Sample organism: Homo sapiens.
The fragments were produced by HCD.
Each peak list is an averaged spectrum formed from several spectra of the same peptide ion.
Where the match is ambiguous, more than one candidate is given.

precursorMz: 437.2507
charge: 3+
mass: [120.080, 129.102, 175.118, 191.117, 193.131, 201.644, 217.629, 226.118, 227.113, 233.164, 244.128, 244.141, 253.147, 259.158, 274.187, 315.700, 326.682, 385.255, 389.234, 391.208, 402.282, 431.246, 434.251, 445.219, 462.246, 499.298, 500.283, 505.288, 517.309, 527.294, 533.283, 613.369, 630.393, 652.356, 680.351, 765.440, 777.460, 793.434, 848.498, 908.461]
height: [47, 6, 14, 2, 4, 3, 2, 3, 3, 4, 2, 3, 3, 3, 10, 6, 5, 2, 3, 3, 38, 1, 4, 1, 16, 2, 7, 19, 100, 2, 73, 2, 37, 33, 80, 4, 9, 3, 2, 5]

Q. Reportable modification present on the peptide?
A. No, none to report.

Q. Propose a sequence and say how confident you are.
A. SRFAAFIDKVR (99%)

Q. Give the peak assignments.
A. 120.080 is Imm-F, 175.118 is y1, 193.131 is y3-NH3 2+, 201.644 is y3 2+, 227.113 is b2-NH3, 244.128 is internal DK, 244.141 is b2, 259.158 is y4 2+, 274.187 is y2, 315.700 is y5 2+, 385.255 is y3-NH3, 389.234 is y6 2+, 391.208 is b3, 402.282 is y3, 431.246 is precursor-H2O 3+, 434.251 is a4, 445.219 is b4-NH3, 462.246 is b4, 499.298 is y4-H2O, 500.283 is y4-NH3, 505.288 is a5, 517.309 is y4, 533.283 is b5, 613.369 is y5-NH3, 630.393 is y5, 652.356 is a6, 680.351 is b6, 765.440 is a7, 777.460 is y6, 793.434 is b7, 848.498 is y7, 908.461 is b8

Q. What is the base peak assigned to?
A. That's y4 at m/z 517.309, in other words the last 4 residues (DKVR), charge 1+.

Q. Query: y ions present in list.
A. y1, y2, y3, y4, y5, y6 and y7.